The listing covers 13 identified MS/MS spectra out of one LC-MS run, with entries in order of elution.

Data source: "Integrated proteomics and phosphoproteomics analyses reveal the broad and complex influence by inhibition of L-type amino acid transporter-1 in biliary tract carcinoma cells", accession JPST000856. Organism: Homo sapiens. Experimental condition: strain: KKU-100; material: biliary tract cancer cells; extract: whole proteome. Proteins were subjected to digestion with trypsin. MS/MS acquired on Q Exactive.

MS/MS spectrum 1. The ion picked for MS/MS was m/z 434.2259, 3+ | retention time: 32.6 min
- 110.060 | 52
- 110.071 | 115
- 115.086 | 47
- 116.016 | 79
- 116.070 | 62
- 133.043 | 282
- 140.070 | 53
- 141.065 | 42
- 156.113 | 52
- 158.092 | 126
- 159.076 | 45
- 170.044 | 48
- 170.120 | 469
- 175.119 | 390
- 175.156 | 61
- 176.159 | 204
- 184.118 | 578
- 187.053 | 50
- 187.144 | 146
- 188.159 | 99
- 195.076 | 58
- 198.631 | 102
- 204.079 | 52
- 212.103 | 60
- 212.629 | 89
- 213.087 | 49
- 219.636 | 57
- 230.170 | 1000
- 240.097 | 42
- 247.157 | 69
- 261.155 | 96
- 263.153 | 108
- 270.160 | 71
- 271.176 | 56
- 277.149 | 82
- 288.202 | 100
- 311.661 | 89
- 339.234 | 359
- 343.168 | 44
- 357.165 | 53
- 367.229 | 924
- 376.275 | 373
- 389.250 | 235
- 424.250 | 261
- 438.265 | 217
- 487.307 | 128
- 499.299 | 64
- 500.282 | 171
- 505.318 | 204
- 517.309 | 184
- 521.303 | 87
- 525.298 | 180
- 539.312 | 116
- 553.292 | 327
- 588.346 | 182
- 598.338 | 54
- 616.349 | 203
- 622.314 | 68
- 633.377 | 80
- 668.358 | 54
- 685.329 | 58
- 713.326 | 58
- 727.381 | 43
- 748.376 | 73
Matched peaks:
110.07: H immonium
133.04: C(cam) immonium
158.09: y(1)-NH3
175.12: y(1)
184.12: b(1)^2+
212.63: b(2)^2+
230.17: intact tag
271.18: y(2)-NH3
277.15: b(3)^2+
288.20: y(2)
339.23: a(1)
357.17: b(4)^2+
367.23: b(1)
389.25: y(3)
424.25: b(2)
499.30: y(4)-H2O
500.28: y(4)-NH3
517.31: y(4)
525.30: a(3)
553.29: b(3)
588.35: y(5)
685.33: a(4)
713.33: b(4)
748.38: y(6)
Likeliest peptide: (+229.16)-HGEC(+57.02)AQTIR, probability 99%
Theoretical neutral mass: 1299.6557 Da; Mass error: +0.2 ppm; From protein: Phospholipase A-2-activating protein (PLAA, Q9Y263); Location: 260-268

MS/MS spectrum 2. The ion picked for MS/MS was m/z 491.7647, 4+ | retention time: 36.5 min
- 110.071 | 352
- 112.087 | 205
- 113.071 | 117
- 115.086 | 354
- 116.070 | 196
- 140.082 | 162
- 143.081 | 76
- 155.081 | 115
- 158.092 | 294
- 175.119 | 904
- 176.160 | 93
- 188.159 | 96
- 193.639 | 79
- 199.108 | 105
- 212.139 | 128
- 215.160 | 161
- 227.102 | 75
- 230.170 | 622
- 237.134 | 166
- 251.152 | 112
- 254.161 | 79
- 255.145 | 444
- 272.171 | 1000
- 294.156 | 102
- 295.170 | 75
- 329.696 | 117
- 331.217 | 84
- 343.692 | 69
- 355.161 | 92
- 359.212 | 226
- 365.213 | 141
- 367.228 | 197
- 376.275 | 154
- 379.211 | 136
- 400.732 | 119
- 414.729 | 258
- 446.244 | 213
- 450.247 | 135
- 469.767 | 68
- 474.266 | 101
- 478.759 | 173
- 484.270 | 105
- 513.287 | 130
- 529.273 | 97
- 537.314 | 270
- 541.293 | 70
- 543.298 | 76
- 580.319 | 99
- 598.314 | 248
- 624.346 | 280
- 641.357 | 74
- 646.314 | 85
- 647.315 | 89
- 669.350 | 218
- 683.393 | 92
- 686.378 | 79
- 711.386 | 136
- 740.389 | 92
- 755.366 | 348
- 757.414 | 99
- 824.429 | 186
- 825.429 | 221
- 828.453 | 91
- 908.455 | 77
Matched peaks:
112.09: R-NH3 immonium
115.09: int AA-CO
143.08: int AA
155.08: int GP
158.09: y(1)-NH3
175.12: y(1)
193.64: b(1)^2+
199.11: int PE-CO
227.10: int PE
230.17: intact tag
251.15: b(2)^2+
254.16: y(2)-H2O
255.15: y(2)-NH3
272.17: y(2)
343.69: b(5)^2+
355.16: int PEQ
379.21: b(6)^2+
414.73: b(7)^2+
450.25: b(8)^2+
478.76: b(9)^2+
484.27: b(2)-NH3
529.27: y(4)
541.29: b(3)-NH3
598.31: b(4)-NH3
669.35: b(5)-NH3
686.38: b(5)
740.39: b(6)-NH3
755.37: y(6)
757.41: b(6)
828.45: b(7)
Likeliest peptide: (+229.16)-RDGGAAAAGPRPEQEPR, probability 90%
Theoretical neutral mass: 1963.0187 Da; Mass error: +5.6 ppm; From protein: E3 ubiquitin-protein ligase RNF169 (RNF169, Q8NCN4); Location: 145-161

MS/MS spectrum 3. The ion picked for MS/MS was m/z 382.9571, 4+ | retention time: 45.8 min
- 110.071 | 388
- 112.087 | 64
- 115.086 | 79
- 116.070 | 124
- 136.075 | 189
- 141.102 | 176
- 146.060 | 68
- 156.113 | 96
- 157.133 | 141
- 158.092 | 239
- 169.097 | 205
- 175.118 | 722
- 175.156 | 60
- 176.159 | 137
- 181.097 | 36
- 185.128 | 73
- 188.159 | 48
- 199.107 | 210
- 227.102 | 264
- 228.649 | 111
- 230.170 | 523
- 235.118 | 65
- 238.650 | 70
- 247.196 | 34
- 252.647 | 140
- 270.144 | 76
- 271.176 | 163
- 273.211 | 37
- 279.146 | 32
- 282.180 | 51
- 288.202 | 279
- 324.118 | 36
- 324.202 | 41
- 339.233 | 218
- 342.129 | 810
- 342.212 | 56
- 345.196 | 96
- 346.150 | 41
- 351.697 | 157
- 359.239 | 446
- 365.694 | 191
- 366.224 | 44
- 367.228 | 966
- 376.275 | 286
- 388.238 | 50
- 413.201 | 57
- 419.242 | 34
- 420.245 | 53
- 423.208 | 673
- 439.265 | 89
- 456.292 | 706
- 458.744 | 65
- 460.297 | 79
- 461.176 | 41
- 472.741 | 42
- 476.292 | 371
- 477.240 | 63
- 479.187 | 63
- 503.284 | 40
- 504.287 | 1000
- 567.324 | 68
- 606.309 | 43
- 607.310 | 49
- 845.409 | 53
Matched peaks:
110.07: H immonium
112.09: R-NH3 immonium
141.10: int PA-CO
157.13: int AL-CO
158.09: y(1)-NH3
169.10: int PA
175.12: y(1)
185.13: int AL
199.11: int PE-CO
227.10: int PE
228.65: y(4)^2+
230.17: intact tag
235.12: int HP
252.65: b(2)^2+
271.18: y(2)-NH3
282.18: int PAL
288.20: y(2)
324.12: int PED-H2O
339.23: a(1)
342.13: int PED
342.21: y(3)-NH3
359.24: y(3)
365.69: b(4)^2+
367.23: b(1)
423.21: b(5)^2+
439.27: y(4)-NH3
456.29: y(4)
472.74: b(6)^2+
476.29: a(2)
479.19: int HPED
504.29: b(2)
567.32: y(5)-H2O
845.41: b(5)
Likeliest peptide: (+229.16)-HHPEDVEPALR, probability 99%
Theoretical neutral mass: 1527.7997 Da; Mass error: -0.3 ppm; From protein: Aldo-keto reductase family 1 member A1 (AKR1A1, P14550); Location: 86-96

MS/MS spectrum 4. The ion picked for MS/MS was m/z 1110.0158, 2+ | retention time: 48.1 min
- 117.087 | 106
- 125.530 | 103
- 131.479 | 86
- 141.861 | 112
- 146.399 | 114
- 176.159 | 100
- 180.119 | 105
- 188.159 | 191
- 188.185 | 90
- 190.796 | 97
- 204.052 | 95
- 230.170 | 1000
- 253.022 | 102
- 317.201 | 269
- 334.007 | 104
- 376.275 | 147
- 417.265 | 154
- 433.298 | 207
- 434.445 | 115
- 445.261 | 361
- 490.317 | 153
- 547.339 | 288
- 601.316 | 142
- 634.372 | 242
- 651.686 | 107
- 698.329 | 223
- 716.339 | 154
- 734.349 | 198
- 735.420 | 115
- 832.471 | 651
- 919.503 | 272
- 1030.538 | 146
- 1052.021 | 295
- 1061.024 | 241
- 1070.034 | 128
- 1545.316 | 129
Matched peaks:
230.17: intact tag
317.20: b(1)
376.28: y(1)
417.27: a(2)
433.30: y(2)
445.26: b(2)
490.32: y(3)
547.34: y(4)
601.32: b(4)-H2O
634.37: y(5)
716.34: b(5)-H2O
734.35: b(5)
735.42: y(6)
832.47: y(7)
919.50: y(8)
1030.54: y(9)-NH3
1061.02: precursor-H3PO4^2+
Likeliest peptide: (+229.16)-SQSSDT(+79.97)EQQSPTSGGGK(+229.16), probability 90% or (+229.16)-SQSS(+79.97)DTEQQSPTSGGGK(+229.16), probability 5%
Theoretical neutral mass: 2218.0156 Da; Mass error: +0.6 ppm; From protein: Eukaryotic translation initiation factor 4B (EIF4B, P23588); Location: 495-511

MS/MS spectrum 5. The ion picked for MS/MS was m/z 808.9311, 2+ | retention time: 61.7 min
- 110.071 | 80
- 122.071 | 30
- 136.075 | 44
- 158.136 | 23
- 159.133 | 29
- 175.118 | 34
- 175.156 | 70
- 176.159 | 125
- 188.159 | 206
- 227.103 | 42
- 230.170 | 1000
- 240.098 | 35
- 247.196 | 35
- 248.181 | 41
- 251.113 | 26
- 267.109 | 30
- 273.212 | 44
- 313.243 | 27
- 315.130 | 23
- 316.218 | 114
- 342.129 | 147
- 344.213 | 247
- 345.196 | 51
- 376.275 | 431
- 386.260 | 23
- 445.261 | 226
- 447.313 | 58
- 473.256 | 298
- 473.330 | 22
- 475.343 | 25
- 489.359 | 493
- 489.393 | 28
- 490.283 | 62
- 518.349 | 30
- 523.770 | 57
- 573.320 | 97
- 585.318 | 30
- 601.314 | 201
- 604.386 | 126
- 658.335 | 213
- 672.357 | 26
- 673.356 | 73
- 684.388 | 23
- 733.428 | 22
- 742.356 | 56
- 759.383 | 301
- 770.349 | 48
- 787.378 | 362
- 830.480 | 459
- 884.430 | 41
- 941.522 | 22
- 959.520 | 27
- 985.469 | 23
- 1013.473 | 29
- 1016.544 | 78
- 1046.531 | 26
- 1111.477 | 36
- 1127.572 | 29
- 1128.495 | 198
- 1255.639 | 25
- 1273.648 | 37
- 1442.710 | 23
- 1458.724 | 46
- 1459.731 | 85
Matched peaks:
227.10: int EP
230.17: intact tag
315.13: int EQG
316.22: a(1)
342.13: int PED
344.21: b(1)
376.28: y(1)
445.26: a(2)
473.26: b(2)
489.36: y(2)
573.32: a(3)
601.31: b(3)
604.39: y(3)
658.34: b(4)
733.43: y(4)
759.38: a(5)
770.35: b(5)-NH3
787.38: b(5)
830.48: y(5)
884.43: b(6)
959.52: y(6)
1013.47: b(7)
1016.54: y(7)
1111.48: b(8)-NH3
1127.57: y(8)-NH3
1128.50: b(8)
1255.64: y(9)-H2O
1273.65: y(9)
Likeliest peptide: (+229.16)-NEQGEPEDLK(+229.16), probability 99%
Theoretical neutral mass: 1615.8459 Da; Mass error: +1.1 ppm; From protein: E3 ubiquitin-protein ligase RNF213 (RNF213, Q63HN8); Location: 331-340

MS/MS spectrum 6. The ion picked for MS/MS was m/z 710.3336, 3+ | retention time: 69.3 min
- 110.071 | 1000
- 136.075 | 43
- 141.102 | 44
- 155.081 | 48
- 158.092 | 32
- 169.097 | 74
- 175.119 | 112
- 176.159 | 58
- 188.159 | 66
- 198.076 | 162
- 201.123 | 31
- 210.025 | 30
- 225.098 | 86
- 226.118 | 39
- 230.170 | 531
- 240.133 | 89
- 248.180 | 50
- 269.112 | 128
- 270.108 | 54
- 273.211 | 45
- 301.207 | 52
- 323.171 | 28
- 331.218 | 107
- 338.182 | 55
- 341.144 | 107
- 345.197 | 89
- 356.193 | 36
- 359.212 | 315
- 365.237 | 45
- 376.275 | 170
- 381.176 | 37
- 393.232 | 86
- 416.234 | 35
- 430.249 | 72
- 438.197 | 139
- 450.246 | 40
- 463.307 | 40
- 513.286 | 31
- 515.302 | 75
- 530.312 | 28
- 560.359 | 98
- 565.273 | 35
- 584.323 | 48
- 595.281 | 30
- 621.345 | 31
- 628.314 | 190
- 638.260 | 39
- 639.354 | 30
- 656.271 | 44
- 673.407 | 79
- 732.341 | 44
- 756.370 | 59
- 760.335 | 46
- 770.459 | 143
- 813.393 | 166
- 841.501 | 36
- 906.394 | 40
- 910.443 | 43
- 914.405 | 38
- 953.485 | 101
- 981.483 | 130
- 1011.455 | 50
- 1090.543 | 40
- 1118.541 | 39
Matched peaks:
110.07: H immonium
201.12: y(2)-H2O
226.12: int GPA
230.17: intact tag
270.11: int PGD
323.17: int PPGA
331.22: a(1)
338.18: y(3)-H2O
341.14: int PGAD
356.19: y(3)
359.21: b(1)
438.20: int PPGAD
513.29: b(3)
628.31: b(4)
756.37: b(5)
760.34: y(7)
813.39: b(6)
910.44: b(7)
914.41: y(9)
953.49: a(8)
981.48: b(8)
1011.46: y(10)
1090.54: a(9)
1118.54: b(9)
Likeliest peptide: (+229.16)-EPGDQGPAHPPGADMSHSL, probability 99%
Theoretical neutral mass: 2127.9847 Da; Mass error: -2.7 ppm; From protein: Small ribosomal subunit protein uS2m (MRPS2, Q9Y399); Location: 278-296

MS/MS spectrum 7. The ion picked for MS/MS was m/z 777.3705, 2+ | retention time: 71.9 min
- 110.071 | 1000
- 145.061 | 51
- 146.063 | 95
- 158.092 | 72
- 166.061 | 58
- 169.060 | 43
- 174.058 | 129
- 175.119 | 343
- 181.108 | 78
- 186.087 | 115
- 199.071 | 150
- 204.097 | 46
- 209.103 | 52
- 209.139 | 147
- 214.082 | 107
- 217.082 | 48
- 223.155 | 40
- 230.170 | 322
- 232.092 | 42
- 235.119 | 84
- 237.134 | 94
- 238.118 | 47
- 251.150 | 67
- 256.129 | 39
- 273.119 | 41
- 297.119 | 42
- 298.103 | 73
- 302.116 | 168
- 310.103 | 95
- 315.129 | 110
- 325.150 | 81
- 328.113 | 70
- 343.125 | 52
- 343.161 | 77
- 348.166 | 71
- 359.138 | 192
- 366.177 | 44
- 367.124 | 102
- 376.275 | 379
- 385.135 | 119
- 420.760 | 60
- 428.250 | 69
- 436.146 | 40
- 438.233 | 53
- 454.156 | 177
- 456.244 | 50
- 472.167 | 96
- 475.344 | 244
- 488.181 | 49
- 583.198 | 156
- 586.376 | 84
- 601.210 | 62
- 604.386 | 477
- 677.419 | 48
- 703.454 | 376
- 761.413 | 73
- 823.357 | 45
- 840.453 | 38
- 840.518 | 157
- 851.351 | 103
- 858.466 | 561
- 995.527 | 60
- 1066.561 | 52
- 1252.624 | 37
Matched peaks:
110.07: H immonium
146.06: a(1)
158.09: y(1)-NH3
174.06: b(1)
175.12: y(1)
238.12: int PSA-H2O
256.13: int PSA
273.12: y(2)-NH3
297.12: int QGE-H2O
302.12: b(2)
315.13: int QGE
343.16: int PSAS
359.14: b(3)
456.24: int PSASL
488.18: b(4)
761.41: y(7)
840.45: y(8)-H2O
858.47: y(8)
995.53: y(9)
1066.56: y(10)
1252.62: y(12)
Likeliest peptide: (+42.01)-MQGEAHPSASLIDR, probability 99%
Theoretical neutral mass: 1552.7304 Da; Mass error: -2.5 ppm; From protein: Transmembrane protein 209 (TMEM209, Q96SK2); Location: 2-15

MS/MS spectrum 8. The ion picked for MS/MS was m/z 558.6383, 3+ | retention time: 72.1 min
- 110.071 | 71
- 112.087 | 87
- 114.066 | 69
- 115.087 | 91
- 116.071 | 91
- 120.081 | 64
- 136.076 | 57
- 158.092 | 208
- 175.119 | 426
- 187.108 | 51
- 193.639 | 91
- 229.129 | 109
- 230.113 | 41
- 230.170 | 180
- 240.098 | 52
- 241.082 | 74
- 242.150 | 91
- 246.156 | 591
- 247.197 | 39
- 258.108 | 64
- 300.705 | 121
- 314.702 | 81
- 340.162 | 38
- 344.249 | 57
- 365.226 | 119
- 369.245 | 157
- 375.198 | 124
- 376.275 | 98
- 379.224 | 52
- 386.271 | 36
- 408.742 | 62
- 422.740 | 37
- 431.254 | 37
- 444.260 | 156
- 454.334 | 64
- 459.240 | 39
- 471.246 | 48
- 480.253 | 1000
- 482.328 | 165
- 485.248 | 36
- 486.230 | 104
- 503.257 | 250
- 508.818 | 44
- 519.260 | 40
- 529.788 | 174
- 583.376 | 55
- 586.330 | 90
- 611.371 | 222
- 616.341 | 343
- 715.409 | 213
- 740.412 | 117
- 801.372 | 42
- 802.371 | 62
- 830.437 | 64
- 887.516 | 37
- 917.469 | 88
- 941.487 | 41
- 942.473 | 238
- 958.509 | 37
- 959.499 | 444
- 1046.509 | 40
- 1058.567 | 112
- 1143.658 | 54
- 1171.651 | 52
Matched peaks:
112.09: R-NH3 immonium
158.09: y(1)-NH3
175.12: y(1)
193.64: b(1)^2+
229.13: y(2)-NH3
230.11: int QE-CO
230.17: intact tag
240.10: int QE-H2O
242.15: int LQ
246.16: y(2)
258.11: int QE
314.70: b(3)^2+
375.20: y(3)
379.22: b(4)^2+
386.27: b(1)
422.74: b(5)^2+
459.24: y(8)^2+
471.25: b(6)-H2O^2+
480.25: b(6)^2+
482.33: b(2)-NH3
485.25: y(4)-H2O
486.23: y(4)-NH3
503.26: y(4)
529.79: b(7)^2+
586.33: b(8)^2+
611.37: b(3)-NH3
616.34: y(5)
715.41: y(6)
740.41: b(4)-NH3
830.44: y(7)
917.47: y(8)
941.49: b(6)-H2O
942.47: b(6)-NH3
959.50: b(6)
1046.51: y(9)
1058.57: b(7)
1143.66: a(8)
1171.65: b(8)
Likeliest peptide: (+229.16)-RLEESDVLQEAR, probability 99%
Theoretical neutral mass: 1672.8947 Da; Mass error: -1.0 ppm; From protein: Mitochondrial import inner membrane translocase subunit TIM44 (TIMM44, O43615); Location: 90-101

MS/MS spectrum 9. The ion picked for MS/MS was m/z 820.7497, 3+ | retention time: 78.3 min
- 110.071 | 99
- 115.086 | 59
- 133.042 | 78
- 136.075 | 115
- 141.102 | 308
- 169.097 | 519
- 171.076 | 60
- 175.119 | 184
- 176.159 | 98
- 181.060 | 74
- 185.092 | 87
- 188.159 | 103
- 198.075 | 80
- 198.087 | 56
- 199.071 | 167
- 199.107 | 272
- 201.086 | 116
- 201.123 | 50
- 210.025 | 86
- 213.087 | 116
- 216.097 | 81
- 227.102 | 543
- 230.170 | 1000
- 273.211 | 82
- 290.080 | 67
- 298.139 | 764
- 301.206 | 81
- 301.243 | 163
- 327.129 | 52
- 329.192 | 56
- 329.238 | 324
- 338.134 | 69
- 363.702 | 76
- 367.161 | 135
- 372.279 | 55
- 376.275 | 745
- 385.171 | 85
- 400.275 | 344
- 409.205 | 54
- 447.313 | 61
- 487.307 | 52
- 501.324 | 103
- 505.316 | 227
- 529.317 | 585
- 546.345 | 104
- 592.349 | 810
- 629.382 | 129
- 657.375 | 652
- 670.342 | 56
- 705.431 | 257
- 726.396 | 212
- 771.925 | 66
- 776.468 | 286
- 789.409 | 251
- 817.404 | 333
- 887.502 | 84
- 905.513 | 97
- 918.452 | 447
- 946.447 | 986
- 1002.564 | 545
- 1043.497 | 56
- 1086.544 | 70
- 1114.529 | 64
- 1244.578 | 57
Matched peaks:
133.04: C(cam) immonium
141.10: int PA-CO
169.10: int PA
198.09: int SQ-H2O
199.11: int EP-CO
201.09: int AE
201.12: int LS
216.10: int SQ
227.10: int EP
230.17: intact tag
290.08: int C(+57.02)E
298.14: int EPA
301.24: a(1)
329.24: b(1)
372.28: a(2)
376.28: y(1)
385.17: int PAES
400.28: b(2)
487.31: y(2)-H2O
501.32: a(3)
505.32: y(2)
529.32: b(3)
592.35: y(3)
629.38: a(4)
657.38: b(4)
705.43: y(4)
776.47: y(5)
789.41: a(5)
817.40: b(5)
887.50: y(6)-H2O
905.51: y(6)
918.45: a(6)
946.45: b(6)
1002.56: y(7)
1043.50: b(7)
1086.54: a(8)
1114.53: b(8)
Likeliest peptide: (+229.16)-VAEQC(+57.02)EPAESQPEALSEK(+229.16), probability 99%
Theoretical neutral mass: 2459.2256 Da; Mass error: +0.7 ppm; From protein: TATA element modulatory factor (TMF1, P82094); Location: 427-444

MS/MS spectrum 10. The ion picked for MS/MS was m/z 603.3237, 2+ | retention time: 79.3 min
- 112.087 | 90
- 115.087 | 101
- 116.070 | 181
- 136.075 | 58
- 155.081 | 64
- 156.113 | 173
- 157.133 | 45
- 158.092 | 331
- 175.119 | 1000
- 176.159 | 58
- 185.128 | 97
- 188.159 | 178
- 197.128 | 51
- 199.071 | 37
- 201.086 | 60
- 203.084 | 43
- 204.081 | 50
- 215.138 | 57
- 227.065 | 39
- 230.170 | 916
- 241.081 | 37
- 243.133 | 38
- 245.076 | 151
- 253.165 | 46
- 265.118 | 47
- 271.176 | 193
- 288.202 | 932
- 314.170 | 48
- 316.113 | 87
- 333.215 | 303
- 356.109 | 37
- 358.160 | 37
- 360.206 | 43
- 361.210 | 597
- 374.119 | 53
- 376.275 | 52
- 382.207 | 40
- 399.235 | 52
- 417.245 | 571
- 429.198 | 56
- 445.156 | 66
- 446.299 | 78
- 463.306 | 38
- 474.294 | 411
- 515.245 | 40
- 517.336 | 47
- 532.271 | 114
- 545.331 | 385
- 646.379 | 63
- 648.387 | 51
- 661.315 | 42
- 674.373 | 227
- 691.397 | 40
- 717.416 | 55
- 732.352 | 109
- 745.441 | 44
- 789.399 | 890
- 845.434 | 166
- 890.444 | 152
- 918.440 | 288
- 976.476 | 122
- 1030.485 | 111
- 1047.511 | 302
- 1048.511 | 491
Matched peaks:
112.09: R-NH3 immonium
157.13: int LA-CO
158.09: y(1)-NH3
175.12: y(1)
185.13: int LA
201.09: int AE
215.14: int EL-CO
227.07: int ED-H2O
230.17: intact tag
243.13: int EL
245.08: int ED
271.18: y(2)-NH3
288.20: y(2)
314.17: int LAE
316.11: int AED
333.22: a(1)
356.11: int EDE-H2O
358.16: int DEL
361.21: b(1)
374.12: int EDE
399.24: y(3)-H2O
417.25: y(3)
429.20: int LAED
445.16: int AEDE
446.30: a(2)
474.29: b(2)
515.25: y(4)-NH3
517.34: a(3)
532.27: y(4)
545.33: b(3)
646.38: a(4)
661.32: y(5)
674.37: b(4)
732.35: y(6)
789.40: b(5)
845.43: y(7)
890.44: a(6)
918.44: b(6)
Likeliest peptide: (+229.16)-MLAEDELR, probability 99%
Theoretical neutral mass: 1204.6325 Da; Mass error: +0.3 ppm

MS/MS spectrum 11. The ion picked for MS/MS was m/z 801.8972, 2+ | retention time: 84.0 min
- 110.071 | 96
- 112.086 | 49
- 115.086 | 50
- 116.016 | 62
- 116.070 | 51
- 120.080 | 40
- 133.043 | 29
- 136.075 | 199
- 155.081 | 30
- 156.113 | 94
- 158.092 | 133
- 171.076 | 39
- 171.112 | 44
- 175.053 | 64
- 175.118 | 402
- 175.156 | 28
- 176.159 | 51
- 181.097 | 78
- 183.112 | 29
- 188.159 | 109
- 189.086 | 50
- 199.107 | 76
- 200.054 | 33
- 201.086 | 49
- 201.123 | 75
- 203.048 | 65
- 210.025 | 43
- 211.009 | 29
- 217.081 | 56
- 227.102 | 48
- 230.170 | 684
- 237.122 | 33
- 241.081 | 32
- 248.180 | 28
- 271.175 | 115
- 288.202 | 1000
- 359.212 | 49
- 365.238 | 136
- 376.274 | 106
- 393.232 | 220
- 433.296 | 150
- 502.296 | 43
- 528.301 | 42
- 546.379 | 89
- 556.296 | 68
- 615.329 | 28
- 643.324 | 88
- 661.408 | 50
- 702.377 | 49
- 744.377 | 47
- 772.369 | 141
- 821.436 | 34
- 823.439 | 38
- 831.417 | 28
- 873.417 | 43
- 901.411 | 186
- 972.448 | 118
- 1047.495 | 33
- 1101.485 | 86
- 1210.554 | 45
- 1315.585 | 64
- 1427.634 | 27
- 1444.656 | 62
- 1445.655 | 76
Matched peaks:
112.09: R-NH3 immonium
136.08: Y immonium
158.09: y(1)-NH3
175.12: y(1)
189.09: int SE-CO
201.09: int EA
217.08: int SE
230.17: intact tag
271.18: y(2)-NH3
288.20: y(2)
365.24: a(1)
393.23: b(1)
502.30: y(4)
528.30: a(2)
556.30: b(2)
615.33: a(3)
643.32: b(3)
702.38: y(6)
744.38: a(4)
772.37: b(4)
831.42: y(7)
873.42: a(5)
901.41: b(5)
972.45: b(6)
1047.50: y(9)
1101.49: b(7)
1210.55: y(10)
1315.59: b(9)
Likeliest peptide: (+229.16)-YYSEEAEVDLR, probability 99%
Theoretical neutral mass: 1601.7776 Da; Mass error: +1.4 ppm; From protein: THO complex subunit 5 (THOC5, Q13769); Location: 36-46

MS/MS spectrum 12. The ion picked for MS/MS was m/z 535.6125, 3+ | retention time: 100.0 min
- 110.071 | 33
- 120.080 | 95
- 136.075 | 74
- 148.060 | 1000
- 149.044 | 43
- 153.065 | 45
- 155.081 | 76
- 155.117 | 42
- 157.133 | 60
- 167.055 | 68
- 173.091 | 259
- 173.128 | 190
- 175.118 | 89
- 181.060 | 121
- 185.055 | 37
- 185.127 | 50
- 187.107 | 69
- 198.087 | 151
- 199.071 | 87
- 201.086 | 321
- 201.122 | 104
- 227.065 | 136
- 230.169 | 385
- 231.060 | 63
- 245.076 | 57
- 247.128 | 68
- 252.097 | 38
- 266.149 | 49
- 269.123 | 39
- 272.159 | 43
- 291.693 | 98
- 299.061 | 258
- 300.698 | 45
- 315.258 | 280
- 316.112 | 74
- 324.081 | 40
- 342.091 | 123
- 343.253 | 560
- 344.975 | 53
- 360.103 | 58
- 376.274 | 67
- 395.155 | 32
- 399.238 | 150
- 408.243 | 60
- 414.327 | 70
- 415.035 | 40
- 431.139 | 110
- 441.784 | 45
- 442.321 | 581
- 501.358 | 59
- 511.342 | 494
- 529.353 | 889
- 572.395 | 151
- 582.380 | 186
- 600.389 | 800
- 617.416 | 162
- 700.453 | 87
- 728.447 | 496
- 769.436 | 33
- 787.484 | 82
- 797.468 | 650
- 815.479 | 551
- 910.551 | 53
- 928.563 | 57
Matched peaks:
148.06: y(1)
157.13: int LA-CO
173.09: int AE-CO
173.13: int SL-CO
185.13: int LA
187.11: int VS
201.09: int AE
201.12: int SL
227.07: int ED-H2O
230.17: intact tag
231.06: int DD
245.08: int ED
247.13: y(2)
272.16: int SLA
315.26: a(1)
316.11: int AED
342.09: int EDD-H2O
343.25: b(1)
360.10: int EDD
414.33: a(2)
431.14: int AEDD
442.32: b(2)
501.36: a(3)
511.34: b(3)-H2O
529.35: b(3)
572.40: a(4)
582.38: b(4)-H2O
600.39: b(4)
700.45: a(5)
728.45: b(5)
787.48: a(6)
797.47: b(6)-H2O
815.48: b(6)
910.55: b(7)-H2O
928.56: b(7)
Likeliest peptide: (+229.16)-IVSAQSLAEDDVE, probability 99%
Theoretical neutral mass: 1603.8144 Da; Mass error: +0.8 ppm; From protein: Mitochondrial import receptor subunit TOM20 homolog (TOMM20, Q15388); Location: 133-145

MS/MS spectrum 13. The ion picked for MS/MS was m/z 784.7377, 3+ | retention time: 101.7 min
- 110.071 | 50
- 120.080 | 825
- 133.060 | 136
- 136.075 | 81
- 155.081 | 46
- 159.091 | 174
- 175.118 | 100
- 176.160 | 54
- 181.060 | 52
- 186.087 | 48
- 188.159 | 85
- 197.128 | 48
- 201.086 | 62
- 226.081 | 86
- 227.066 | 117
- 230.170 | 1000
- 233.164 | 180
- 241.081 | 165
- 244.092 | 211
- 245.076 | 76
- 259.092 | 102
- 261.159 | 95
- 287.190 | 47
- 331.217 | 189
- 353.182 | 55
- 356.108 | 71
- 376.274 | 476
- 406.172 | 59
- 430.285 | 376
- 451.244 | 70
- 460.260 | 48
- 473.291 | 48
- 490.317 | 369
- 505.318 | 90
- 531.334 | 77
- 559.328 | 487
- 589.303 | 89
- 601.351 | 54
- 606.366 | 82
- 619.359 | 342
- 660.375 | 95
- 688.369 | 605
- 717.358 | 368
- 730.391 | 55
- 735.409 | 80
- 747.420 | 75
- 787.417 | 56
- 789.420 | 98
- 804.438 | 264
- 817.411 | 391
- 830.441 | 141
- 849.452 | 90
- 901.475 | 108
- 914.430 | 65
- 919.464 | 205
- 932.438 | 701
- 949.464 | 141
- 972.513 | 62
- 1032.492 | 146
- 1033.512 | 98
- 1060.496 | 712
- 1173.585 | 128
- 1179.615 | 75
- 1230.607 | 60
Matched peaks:
120.08: F immonium
186.09: int GQ
227.07: int ED-H2O
230.17: intact tag
233.16: int IF-CO
241.08: int EE-H2O
244.09: int DQ
245.08: int ED
259.09: int EE
261.16: int IF
331.22: b(1)
376.27: y(1)
430.29: b(2)
473.29: y(2)-NH3
490.32: y(2)
531.33: a(3)
559.33: b(3)
601.35: y(3)-H2O
619.36: y(3)
660.38: a(4)
688.37: b(4)
730.39: y(4)-NH3
747.42: y(4)
787.42: y(5)-NH3
789.42: a(5)
804.44: y(5)
817.41: b(5)
914.43: b(6)-H2O
919.46: y(6)
932.44: b(6)
1060.50: b(7)
1173.59: b(8)
1179.62: y(8)
Likeliest peptide: (+229.16)-TVEEEDQIFLDGQENK(+229.16), probability 99%
Theoretical neutral mass: 2351.1898 Da; Mass error: +0.6 ppm